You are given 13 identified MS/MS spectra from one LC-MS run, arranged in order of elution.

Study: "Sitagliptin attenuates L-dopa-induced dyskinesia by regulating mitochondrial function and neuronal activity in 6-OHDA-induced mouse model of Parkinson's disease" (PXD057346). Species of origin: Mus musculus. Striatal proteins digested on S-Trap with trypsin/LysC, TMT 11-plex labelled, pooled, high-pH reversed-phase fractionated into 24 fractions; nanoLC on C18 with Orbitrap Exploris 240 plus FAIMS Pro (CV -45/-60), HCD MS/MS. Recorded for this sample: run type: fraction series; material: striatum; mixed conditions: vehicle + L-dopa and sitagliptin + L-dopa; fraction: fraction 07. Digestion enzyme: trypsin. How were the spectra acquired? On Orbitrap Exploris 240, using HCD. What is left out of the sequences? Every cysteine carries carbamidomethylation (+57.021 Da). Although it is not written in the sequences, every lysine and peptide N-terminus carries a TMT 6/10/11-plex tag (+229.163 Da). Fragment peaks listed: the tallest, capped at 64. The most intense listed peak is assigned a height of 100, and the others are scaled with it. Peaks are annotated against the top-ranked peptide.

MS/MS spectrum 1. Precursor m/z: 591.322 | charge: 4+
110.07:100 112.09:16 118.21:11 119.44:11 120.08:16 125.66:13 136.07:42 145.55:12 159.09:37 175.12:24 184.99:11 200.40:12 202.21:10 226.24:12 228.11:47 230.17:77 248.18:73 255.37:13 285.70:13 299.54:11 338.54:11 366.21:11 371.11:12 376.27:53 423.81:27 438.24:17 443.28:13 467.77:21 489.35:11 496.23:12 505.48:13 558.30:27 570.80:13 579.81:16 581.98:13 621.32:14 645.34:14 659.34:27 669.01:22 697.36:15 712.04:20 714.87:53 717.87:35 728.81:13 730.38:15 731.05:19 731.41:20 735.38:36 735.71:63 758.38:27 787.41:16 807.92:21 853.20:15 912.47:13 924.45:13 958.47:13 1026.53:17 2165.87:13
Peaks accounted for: y1 +K at 376.27 | y6++ at 467.77 | y10++ at 717.87 | b3 +EAQ at 558.30 | b4 +T at 659.34 | b10++ at 714.87 | b11++ +S at 758.38 | b12++ +V at 807.92 | y4-NH3 at 731.41 | y4-NH3++ at 366.21 | y11-NH3++ at 787.41 | imm. R-NH3 at 112.09 | tag ion at 230.17
Peptide call: EAQTLREELESVRSEK
Match confidence: probable
Alternative assignments: none close
Modifications: only the fixed ones
Protein's organism: Mus musculus

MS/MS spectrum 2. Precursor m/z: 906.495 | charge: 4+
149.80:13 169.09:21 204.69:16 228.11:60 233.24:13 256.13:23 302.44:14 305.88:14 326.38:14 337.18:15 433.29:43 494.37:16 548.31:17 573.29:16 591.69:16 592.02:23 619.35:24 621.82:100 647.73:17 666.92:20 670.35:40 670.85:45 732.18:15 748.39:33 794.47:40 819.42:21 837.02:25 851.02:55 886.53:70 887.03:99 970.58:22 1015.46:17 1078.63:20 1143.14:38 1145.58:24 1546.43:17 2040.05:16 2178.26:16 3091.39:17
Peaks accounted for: y2 +GK at 433.29 | y3 +D at 548.31 | y4 +A at 619.35 | y5 +E at 748.39 | y6 +A at 819.42 | y10 at 1145.58 | y10++ at 573.29 | y11++ +P at 621.82 | y12++ +P at 670.35 | b6++ at 666.92 | b9++ +PSA at 794.47 | b10++ +L at 851.02 | b11++ +A at 886.53 | b13++ +PA at 970.58 | internal AP at 169.09 | internal PSA at 256.13 | internal PPAA at 337.18 | y12++ isotope at 670.85 | b11++ isotope at 887.03
Peptide call: DKSSKVPSALAPASQEPPPAASAEADGK
Match confidence: probable
Alternative assignments: none close
Modifications: only the fixed ones
Protein's organism: Mus musculus

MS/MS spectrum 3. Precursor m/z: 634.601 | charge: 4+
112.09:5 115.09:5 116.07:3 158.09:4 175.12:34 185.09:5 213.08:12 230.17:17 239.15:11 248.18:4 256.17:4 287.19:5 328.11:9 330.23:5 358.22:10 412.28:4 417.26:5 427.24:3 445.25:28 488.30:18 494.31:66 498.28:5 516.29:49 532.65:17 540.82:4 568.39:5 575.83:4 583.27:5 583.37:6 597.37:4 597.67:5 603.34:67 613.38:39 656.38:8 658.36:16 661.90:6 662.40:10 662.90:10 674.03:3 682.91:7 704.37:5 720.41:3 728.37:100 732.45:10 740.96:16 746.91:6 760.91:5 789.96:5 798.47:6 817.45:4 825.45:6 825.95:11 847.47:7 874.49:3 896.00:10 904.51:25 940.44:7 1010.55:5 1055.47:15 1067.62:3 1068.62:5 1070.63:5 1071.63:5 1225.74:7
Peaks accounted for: y1 +R at 175.12 | y5 at 658.36 | y8 +PLK at 1225.74 | y8++ at 613.38 | y10++ +VR at 740.96 | y10+++ at 494.31 | y11++ +D at 798.47 | y11+++ at 532.65 | y13++ +PD at 904.51 | y13+++ at 603.34 | y15++ +PD at 1010.55 | y15+++ at 674.03 | b1 +G at 287.19 | b2 +A at 358.22 | b3 +S at 445.25 | b4 +A at 516.29 | b6 +PD at 728.37 | b8 +PD at 940.44 | b9 +D at 1055.47 | y1-NH3 at 158.09 | y9-NH3++ at 682.91 | y10-NH3++ at 732.45 | y11-NH3++ at 789.96 | y12-NH3++ at 847.47 | y13-NH3++ at 896.00 | b3-H2O at 427.24 | b4-H2O at 498.28 | a2 at 330.23 | a3 at 417.26 | a4 at 488.30 | internal PD-CO at 185.09 | internal PD at 213.08 | internal VR at 256.17 | internal DPD at 328.11 | internal PLK at 568.39 | internal PDDVR at 583.27 | imm. R-NH3 at 112.09 | tag ion at 230.17
Peptide call: GASAPDPDDVRPLKPCLLR
Match confidence: confident
Alternative assignments: none close
Modifications: only the fixed ones
Protein's organism: Mus musculus

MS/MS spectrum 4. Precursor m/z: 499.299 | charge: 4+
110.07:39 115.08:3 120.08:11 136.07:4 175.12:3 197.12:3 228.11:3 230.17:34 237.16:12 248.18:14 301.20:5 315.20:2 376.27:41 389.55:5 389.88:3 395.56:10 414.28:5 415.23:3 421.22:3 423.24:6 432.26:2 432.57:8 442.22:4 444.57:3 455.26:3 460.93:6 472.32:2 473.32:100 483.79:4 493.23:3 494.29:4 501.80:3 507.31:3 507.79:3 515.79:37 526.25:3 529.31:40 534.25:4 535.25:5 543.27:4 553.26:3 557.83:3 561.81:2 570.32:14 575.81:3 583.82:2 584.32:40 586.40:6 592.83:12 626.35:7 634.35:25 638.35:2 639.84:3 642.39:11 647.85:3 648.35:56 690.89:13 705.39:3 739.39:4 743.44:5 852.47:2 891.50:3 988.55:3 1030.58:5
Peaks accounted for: y1 +K at 376.27 | y2 +P at 473.32 | y2++ at 237.16 | y3 +L at 586.40 | b1 +A at 301.20 | b2 +L at 414.28 | b3 +D at 529.31 | b4 +L at 642.39 | b5 +T at 743.44 | b7 +MR at 1030.58 | b7++ at 515.79 | b8++ +H at 584.32 | b8+++ at 389.88 | b9++ +Q at 648.35 | b9+++ at 432.57 | b8-NH3++ at 575.81 | b9-NH3++ at 639.84 | internal TMRH at 526.25 | internal MRHQ at 553.26 | imm. H at 110.07 | tag ion at 230.17
Peptide call: ALDLTMRHQILPK
Match confidence: confident
Alternative assignments: none close
Modifications: only the fixed ones
Protein's organism: Mus musculus

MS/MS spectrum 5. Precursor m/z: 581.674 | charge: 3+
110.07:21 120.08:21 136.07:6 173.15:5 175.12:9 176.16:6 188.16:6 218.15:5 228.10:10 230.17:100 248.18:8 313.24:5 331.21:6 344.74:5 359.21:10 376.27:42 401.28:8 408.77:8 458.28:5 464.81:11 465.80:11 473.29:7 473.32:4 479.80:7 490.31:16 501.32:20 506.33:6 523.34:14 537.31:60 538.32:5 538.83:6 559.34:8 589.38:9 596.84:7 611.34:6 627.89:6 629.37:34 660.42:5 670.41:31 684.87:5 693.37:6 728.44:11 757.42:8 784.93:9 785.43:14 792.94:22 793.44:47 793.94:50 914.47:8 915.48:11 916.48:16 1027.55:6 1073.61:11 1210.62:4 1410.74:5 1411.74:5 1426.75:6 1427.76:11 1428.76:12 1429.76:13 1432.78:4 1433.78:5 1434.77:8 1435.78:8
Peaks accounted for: y1 +K at 376.27 | y2 +F at 523.34 | y3 +F at 670.41 | y4 +D at 785.43 | y5 +E at 914.47 | y6 +L at 1027.55 | b1 +E at 359.21 | b4++ +KLE at 479.80 | b5 +D at 1073.61 | b5++ at 537.31 | a1 at 331.21 | imm. F at 120.08 | tag ion at 230.17
Peptide call: EKLEDFFK
Match confidence: confident
Alternative assignments: none close
Modifications: only the fixed ones
Protein's organism: Mus musculus

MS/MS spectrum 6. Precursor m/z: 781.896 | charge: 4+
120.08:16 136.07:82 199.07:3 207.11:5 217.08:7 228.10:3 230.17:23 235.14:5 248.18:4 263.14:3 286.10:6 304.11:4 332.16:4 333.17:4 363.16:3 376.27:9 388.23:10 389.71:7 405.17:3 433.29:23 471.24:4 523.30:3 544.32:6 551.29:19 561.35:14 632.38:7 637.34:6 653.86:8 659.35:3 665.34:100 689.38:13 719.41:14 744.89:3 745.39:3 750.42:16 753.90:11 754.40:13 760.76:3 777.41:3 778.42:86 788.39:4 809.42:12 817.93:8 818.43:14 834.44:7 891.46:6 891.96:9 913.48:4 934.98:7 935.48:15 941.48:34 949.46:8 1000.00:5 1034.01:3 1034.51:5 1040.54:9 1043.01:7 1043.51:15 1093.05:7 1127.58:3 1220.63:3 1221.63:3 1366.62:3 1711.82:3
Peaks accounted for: y1 +K at 376.27 | y2 +G at 433.29 | y3 +Q at 561.35 | y4 +A at 632.38 | y5 +S at 719.41 | y6 +D at 834.44 | y7 +D at 949.46 | y8++ +K at 653.86 | y9++ +A at 689.38 | y10++ +E at 753.90 | y11++ +Q at 817.93 | y12++ +F at 891.46 | y13++ +S at 934.98 | y15++ +SE at 1043.01 | b2 +SA at 388.23 | b3 +Y at 551.29 | b4 +N at 665.34 | b5 +I at 778.42 | b6 +Y at 941.48 | b7 +V at 1040.54 | b8 +S at 1127.58 | y3-NH3 at 544.32 | y10-H2O++ at 744.89 | y10-NH3++ at 745.39 | y11-NH3++ at 809.42 | y15-H2O++ at 1034.01 | y15-NH3++ at 1034.51 | a3 at 523.30 | a4 at 637.34 | a5 at 750.42 | a6 at 913.48 | internal SE-H2O at 199.07 | internal SE at 217.08 | internal YV-CO at 235.14 | internal YV at 263.14 | internal SES-H2O at 286.10 | internal SES at 304.11 | internal SFQ at 363.16 | internal FQE at 405.17 | internal AKDD at 659.35 | imm. F at 120.08 | imm. Y at 136.07 | tag ion at 230.17 | y10++ isotope at 754.40 | y11++ isotope at 818.43 | y12++ isotope at 891.96 | y13++ isotope at 935.48 | y15++ isotope at 1043.51
Peptide call: SAYNIYVSESFQEAKDDSAQGK
Match confidence: confident
Alternative assignments: none close
Modifications: only the fixed ones
Protein's organism: Mus musculus

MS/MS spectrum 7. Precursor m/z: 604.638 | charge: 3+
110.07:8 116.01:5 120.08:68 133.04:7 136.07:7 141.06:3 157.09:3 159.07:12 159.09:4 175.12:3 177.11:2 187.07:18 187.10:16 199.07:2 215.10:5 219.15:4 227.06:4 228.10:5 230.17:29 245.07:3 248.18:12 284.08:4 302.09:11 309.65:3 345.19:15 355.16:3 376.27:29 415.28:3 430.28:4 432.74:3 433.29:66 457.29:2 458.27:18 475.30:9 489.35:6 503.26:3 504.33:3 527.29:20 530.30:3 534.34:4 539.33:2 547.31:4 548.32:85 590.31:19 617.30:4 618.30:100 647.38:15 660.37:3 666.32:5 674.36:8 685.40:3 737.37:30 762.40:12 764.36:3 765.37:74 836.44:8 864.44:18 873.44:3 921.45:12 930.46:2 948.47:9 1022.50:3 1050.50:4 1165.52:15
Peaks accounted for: y1 +K at 376.27 | y2 +G at 433.29 | y3 +D at 548.32 | y4 +V at 647.38 | y5 +D at 762.40 | y7 +GE at 948.47 | b1 +D at 345.19 | b2 +L at 458.27 | b3 +C at 618.30 | b4 +F at 765.37 | b5 +V at 864.44 | b6 +G at 921.45 | b7 +E at 1050.50 | b8 +D at 1165.52 | y3-H2O at 530.30 | y6-H2O at 873.44 | y7-H2O at 930.46 | a2 at 430.28 | a3 at 590.31 | a4 at 737.37 | a5 at 836.44 | a7 at 1022.50 | internal VG at 157.09 | internal GE-CO at 159.07 | internal GE at 187.07 | internal DV-CO at 187.10 | internal DV at 215.10 | internal ED-H2O at 227.06 | internal ED at 245.07 | internal GED-H2O at 284.08 | internal GED at 302.09 | imm. F at 120.08 | imm. C(cam) at 133.04 | tag ion at 230.17
Peptide call: DLCFVGEDVDGK
Match confidence: confident
Alternative assignments: none close
Modifications: only the fixed ones
Protein's organism: Mus musculus

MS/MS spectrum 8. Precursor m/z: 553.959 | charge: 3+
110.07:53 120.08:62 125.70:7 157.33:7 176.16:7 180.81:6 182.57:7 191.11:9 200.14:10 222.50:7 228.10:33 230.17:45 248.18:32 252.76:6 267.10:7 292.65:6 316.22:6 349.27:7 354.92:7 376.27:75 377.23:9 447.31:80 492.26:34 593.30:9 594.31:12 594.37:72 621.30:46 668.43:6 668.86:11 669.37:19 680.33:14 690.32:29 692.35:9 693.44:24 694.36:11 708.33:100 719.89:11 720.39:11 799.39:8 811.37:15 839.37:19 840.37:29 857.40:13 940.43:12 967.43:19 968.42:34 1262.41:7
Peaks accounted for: y1 +K at 376.27 | y2 +A at 447.31 | y3 +F at 594.37 | y4 +V at 693.44 | b1 +F at 377.23 | b2 +D at 492.26 | b3 +E at 621.30 | b4 +S at 708.33 | b5 +M at 839.37 | b6 +Q at 967.43 | b4-H2O at 690.32 | a3 at 593.30 | a4 at 680.33 | a5 at 811.37 | imm. F at 120.08 | tag ion at 230.17
Peptide call: FDESMQVFAK
Match confidence: confident
Alternative assignments: none close
Modifications: only the fixed ones

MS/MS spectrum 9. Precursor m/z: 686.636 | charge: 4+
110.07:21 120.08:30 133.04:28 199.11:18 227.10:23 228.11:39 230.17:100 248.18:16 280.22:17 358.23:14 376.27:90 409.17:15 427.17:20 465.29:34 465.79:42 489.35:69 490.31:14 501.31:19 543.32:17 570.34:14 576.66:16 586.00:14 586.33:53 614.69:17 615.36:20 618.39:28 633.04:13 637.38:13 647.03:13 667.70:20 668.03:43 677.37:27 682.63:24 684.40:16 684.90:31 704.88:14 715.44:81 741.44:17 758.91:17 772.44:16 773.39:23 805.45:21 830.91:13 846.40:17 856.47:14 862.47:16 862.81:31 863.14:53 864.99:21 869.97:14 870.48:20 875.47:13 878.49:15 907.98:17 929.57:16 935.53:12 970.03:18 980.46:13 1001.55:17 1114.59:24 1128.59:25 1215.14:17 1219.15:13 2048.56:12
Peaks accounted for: y1 +K at 376.27 | y2 +L at 489.35 | y3 +E at 618.39 | y4 +P at 715.44 | y4++ at 358.23 | y5 +C at 875.47 | y13++ at 907.98 | b4 at 929.57 | b4++ at 465.29 | b11++ at 878.49 | b11+++ at 586.00 | b8-NH3++ at 684.40 | b10-NH3++ at 805.45 | b11-NH3++ at 869.97 | imm. C(cam) at 133.04 | tag ion at 230.17 | b11-NH3++ isotope at 870.48
Peptide call: KLNDALDRLEELCPELK
Match confidence: probable
Alternative assignments: none close
Modifications: only the fixed ones
Protein's organism: Mus musculus

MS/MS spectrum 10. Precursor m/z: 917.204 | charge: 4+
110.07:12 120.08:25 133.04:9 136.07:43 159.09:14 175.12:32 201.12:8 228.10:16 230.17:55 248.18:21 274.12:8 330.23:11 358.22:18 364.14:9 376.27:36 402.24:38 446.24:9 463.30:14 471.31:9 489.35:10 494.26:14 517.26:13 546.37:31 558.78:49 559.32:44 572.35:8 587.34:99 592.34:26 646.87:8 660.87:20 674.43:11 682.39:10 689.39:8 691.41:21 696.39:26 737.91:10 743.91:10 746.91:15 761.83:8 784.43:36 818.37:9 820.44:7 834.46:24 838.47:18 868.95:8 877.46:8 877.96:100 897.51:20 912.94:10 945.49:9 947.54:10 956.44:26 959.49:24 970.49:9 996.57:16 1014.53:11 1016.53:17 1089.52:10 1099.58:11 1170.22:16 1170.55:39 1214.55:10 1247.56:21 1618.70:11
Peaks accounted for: y1 +R at 175.12 | y3 +LN at 402.24 | y4 +D at 517.26 | y8++ at 494.26 | y9++ +E at 558.78 | y12++ +CMD at 761.83 | y13++ +L at 818.37 | y15++ +YI at 956.44 | b1 +Q at 358.22 | b2 +I at 471.31 | b3 +T at 572.35 | b6++ +KED at 587.34 | b7++ +F at 660.87 | b8++ +A at 696.39 | b9++ +T at 746.91 | b10++ +F at 820.44 | b11++ +D at 877.96 | b12++ +Y at 959.49 | y8-NH3 at 970.49 | y10-NH3 at 1214.55 | y13-NH3 at 1618.70 | b9-H2O++ at 737.91 | b11-H2O++ at 868.95 | a1 at 330.23 | precursor-NH3++++ at 912.94 | internal LC at 274.12 | internal TFD at 364.14 | imm. F at 120.08 | imm. C(cam) at 133.04 | imm. Y at 136.07 | tag ion at 230.17
Peptide call: QITKEDFATFDYILCMDESNLRDLNR
Match confidence: confident
Alternative assignments: none close
Modifications: only the fixed ones
Protein's organism: Mus musculus

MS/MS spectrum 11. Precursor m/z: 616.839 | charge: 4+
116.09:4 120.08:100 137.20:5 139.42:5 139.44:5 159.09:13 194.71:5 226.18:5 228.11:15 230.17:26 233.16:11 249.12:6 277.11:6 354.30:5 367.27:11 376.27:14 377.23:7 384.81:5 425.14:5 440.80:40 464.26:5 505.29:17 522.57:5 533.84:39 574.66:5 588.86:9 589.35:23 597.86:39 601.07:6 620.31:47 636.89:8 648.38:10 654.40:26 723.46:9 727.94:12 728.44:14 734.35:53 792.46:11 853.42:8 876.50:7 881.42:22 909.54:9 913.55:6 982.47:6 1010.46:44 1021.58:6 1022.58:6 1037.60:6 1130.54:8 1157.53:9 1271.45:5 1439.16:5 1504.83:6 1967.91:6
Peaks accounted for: y1 +K at 376.27 | y2++ +K at 367.27 | y3++ +F at 440.80 | y4++ +W at 533.84 | y5++ +Q at 597.86 | y6++ +I at 654.40 | y7++ +F at 727.94 | y8++ +E at 792.46 | b1 +F at 377.23 | b2 +Q at 505.29 | b3 +D at 620.31 | b4 +N at 734.35 | b5 +F at 881.42 | b6 +E at 1010.46 | b7 +F at 1157.53 | y5-NH3++ at 589.35 | a5 at 853.42 | a6 at 982.47 | internal FE-CO at 249.12 | internal FE at 277.11 | imm. F at 120.08 | imm. W at 159.09 | tag ion at 230.17 | y7++ isotope at 728.44
Peptide call: FQDNFEFIQWFKK
Match confidence: confident
Alternative assignments: none close
Modifications: only the fixed ones
Protein's organism: Mus musculus

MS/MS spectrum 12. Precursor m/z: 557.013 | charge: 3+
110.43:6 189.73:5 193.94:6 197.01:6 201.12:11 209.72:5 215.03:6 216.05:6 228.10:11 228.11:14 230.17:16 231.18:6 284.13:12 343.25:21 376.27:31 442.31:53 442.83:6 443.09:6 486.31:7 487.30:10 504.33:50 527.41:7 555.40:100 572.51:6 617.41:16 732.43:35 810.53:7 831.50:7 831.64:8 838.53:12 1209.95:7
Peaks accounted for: y1 +K at 376.27 | y2 +Q at 504.33 | y3 +I at 617.41 | y4 +D at 732.43 | y5 +V at 831.50 | b1 +L at 343.25 | b2 +V at 442.31 | b3 +I at 555.40 | b5 +PW at 838.53 | y2-H2O at 486.31 | y2-NH3 at 487.30 | a3 at 527.41 | a5 at 810.53 | internal PW at 284.13 | tag ion at 230.17
Peptide call: LVIPWVDIQK
Match confidence: confident
Alternative assignments: none close
Modifications: only the fixed ones
Protein's organism: Mus musculus

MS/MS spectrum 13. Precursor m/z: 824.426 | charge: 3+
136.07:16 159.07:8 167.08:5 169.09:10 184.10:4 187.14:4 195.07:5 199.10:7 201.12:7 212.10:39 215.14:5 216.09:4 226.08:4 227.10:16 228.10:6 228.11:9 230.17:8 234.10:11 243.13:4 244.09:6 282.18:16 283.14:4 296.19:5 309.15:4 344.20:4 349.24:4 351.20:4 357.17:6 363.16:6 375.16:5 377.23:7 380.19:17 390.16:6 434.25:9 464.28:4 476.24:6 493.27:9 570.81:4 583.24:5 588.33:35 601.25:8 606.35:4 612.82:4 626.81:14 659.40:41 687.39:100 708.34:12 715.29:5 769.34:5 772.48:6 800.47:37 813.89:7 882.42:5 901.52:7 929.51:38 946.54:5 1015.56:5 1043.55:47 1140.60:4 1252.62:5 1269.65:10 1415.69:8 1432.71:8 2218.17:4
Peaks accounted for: y3 +TGG at 234.10 | b1 +F at 377.23 | b2 +G at 434.25 | b4 +PG at 588.33 | b5 +V at 687.39 | b6 +I at 800.47 | b7 +E at 929.51 | b8 +N at 1043.55 | b9 +P at 1140.60 | b10 +E at 1269.65 | b11 +Y at 1432.71 | y3-H2O at 216.09 | b10-NH3 at 1252.62 | b11-NH3 at 1415.69 | a1 at 349.24 | a5 at 659.40 | a6 at 772.48 | a7 at 901.52 | a8 at 1015.56 | internal TG at 159.07 | internal PA at 169.09 | internal NP-CO at 184.10 | internal LT-CO at 187.14 | internal PE-CO at 199.10 | internal LS at 201.12 | internal NP at 212.10 | internal LT at 215.14 | internal EN-H2O at 226.08 | internal PE at 227.10 | internal IE at 243.13 | internal EN at 244.09 | internal PAL at 282.18 | internal NPA at 283.14 | internal PNP at 309.15 | internal IEN at 357.17 | internal YPN at 375.16 | internal PNPA at 380.19 | internal PEY at 390.16 | internal PNPAL at 493.27 | internal PEYPN at 601.25 | internal PNPALL at 606.35 | imm. Y at 136.07 | tag ion at 230.17
Peptide call: FGPGVIENPEYPNPALLSLTGG
Match confidence: probable
Alternative assignments: none close
Modifications: only the fixed ones
Protein's organism: Mus musculus